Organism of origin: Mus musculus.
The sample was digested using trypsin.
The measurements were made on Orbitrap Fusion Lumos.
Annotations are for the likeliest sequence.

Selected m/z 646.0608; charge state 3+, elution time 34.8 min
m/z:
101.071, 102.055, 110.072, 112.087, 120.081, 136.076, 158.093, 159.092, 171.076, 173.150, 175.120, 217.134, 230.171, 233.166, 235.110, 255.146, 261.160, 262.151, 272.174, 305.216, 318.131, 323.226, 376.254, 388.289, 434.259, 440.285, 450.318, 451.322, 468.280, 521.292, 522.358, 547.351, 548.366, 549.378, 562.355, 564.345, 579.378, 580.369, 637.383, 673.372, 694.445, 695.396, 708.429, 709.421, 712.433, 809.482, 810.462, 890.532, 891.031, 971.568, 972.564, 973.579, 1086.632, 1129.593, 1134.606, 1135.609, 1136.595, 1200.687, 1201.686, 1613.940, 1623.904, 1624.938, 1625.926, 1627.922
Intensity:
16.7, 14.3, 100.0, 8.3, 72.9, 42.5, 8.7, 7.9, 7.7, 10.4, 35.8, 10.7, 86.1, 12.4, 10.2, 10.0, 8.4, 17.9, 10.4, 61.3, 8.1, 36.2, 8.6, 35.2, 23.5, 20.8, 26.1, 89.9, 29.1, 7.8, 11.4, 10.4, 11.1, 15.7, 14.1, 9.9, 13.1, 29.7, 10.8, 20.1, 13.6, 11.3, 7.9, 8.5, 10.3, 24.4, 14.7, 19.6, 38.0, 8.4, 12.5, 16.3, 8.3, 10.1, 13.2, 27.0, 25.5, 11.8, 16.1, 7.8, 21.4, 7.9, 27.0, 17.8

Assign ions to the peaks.
451.322 → y1
305.216 → tag ion
136.076 → Imm-Y
580.369 → y2
468.280 → b1
809.482 → b4
440.285 → a1
102.055 → Imm-E
562.355 → y2-18
694.445 → b3
695.396 → y3
564.345 → y4^2

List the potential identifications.
[+304.2071]-YLLDK[+304.2071]DEK[+304.2071]
Estimated confidence: high